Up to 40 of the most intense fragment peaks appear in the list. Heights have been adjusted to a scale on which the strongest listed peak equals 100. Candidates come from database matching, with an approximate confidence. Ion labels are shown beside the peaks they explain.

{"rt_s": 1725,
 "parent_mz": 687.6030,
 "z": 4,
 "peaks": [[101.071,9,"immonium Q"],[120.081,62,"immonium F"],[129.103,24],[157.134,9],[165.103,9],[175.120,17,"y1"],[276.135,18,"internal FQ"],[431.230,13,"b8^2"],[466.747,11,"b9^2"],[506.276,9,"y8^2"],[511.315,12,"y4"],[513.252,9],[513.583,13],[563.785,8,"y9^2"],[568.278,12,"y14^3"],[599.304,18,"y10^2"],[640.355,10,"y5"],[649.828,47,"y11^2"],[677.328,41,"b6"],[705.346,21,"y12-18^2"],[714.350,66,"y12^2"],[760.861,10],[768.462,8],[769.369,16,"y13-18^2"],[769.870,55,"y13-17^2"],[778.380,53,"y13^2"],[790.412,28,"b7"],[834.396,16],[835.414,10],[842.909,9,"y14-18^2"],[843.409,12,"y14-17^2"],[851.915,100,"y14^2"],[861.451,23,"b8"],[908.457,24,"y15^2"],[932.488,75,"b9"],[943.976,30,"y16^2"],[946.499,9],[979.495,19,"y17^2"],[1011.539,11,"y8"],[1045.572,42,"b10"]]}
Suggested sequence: KAGYEQIAAIFQETADNEKEHAKR - secure
Molecular formula: C119H187N35O40 | Precursor mass error: +5.6 ppm | Intensity explained: 88% | Cleavages seen: 14 of 23 | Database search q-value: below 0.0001 | Observed mass: 2746.383 Da

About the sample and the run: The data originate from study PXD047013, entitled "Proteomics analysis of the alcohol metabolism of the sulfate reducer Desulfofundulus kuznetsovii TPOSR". The sample was taken from Desulfofundulus sp. TPOSR. Conditions of this sample: strain: TPOSR (DSM 110707); genome: GCF_011393055.1; material: cells; treatment: lactate (20 mM) as electron donor; time: mid-exponential phase. The proteins had been digested by trypsin. Spectra from Orbitrap Exploris 480, fragmentation method HCD.